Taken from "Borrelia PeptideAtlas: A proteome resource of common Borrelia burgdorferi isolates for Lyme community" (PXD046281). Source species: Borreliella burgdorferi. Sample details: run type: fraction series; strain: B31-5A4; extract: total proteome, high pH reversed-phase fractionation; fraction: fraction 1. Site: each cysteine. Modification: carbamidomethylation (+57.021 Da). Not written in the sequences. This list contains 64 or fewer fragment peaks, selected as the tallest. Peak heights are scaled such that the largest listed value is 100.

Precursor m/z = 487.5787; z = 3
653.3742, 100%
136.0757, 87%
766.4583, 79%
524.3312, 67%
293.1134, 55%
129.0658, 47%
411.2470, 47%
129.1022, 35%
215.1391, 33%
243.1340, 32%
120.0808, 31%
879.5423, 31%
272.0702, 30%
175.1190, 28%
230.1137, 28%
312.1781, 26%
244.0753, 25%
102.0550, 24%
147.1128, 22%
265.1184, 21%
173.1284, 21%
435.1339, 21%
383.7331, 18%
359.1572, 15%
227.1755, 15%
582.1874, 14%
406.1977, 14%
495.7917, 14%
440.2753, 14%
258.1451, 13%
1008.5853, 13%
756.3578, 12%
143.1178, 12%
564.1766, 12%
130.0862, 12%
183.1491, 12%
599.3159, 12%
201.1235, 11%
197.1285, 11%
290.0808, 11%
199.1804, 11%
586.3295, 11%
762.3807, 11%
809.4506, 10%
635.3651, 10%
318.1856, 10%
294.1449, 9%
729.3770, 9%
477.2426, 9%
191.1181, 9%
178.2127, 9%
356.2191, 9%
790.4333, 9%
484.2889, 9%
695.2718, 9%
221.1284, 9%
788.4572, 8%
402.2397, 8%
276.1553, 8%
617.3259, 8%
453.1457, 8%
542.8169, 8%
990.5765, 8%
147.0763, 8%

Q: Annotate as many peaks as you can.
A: 175.1190 (y(1) +R) | 312.1781 (y(2) +H) | 411.2470 (y(3) +V) | 524.3312 (y(4) +I) | 653.3742 (y(5) +E) | 766.4583 (y(6) +L) | 383.7331 (y(6)(2+)) | 879.5423 (y(7) +I) | 440.2753 (y(7)(2+)) | 1008.5853 (y(8) +E) | 586.3295 (y(9)(2+) +Y) | 290.0808 (b(2) +EC) | 453.1457 (b(3) +Y) | 582.1874 (b(4) +E) | 695.2718 (b(5) +I) | 635.3651 (y(5)-H2O) | 318.1856 (y(5)-H2O(2+)) | 990.5765 (y(8)-H2O) | 495.7917 (y(8)-H2O(2+)) | 272.0702 (b(2)-H2O) | 435.1339 (b(3)-H2O) | 564.1766 (b(4)-H2O) | 102.0550 (a(1)) | 199.1804 (int(IL-CO)) | 215.1391 (int(EI-CO)) | 227.1755 (int(IL)) | 243.1340 (int(EI)) | 265.1184 (int(YE-CO)) | 293.1134 (int(YE)) | 356.2191 (int(EIL)) | 406.1977 (int(YEI)) | 136.0757 (imm. Y)

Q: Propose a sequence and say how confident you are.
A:
1. ECYEILEIVHR (99%)

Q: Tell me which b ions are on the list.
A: b2, b3, b4 and b5.

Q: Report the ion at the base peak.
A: m/z 653.3742 corresponds to y(5), i.e. the last 5 residues (EIVHR), charge 1+.

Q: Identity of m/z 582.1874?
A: mz=582.1874; ion=b(4); description=the first 4 residues (ECYE), charge 1+

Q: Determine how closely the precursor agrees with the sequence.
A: Computed m/z 487.5783, giving +0.9 ppm error.